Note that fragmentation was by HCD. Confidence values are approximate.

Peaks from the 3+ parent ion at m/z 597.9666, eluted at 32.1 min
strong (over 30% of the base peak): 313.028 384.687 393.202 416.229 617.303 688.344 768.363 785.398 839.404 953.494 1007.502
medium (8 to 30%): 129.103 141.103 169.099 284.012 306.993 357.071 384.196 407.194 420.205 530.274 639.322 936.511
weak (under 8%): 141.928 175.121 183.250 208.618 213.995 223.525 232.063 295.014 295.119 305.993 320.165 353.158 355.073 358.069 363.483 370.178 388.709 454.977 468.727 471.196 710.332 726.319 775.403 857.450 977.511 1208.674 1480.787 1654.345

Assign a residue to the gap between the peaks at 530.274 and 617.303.
The observed gap, 87.029, agrees with the residue mass of serine (S), 87.032.

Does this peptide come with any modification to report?
The answer is yes: oxidation on M6.

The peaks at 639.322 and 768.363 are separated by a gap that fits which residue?
The distance between the peaks is 129.041, which fits the residue mass of glutamate (E), 129.043.

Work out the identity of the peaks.
ion	m/z
y1	175.121
y4	416.229
y4^2	208.618
y5	530.274
y6	617.303
y7	688.344
y8	785.398
y8^2	393.202
y10	953.494
b6	639.322
b7	768.363
b8	839.404
b10	1007.502
y8-H2O^2	384.196
y8-NH3^2	384.687
y9-NH3^2	420.205
b8-CH4SO	775.403
internal-AP-CO	141.103
internal-AP	169.099
internal-PASN	370.178
internal-PPM(ox)E	471.196

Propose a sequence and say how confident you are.
LPSPPM(ox)EAPAPASNPSGR (98%)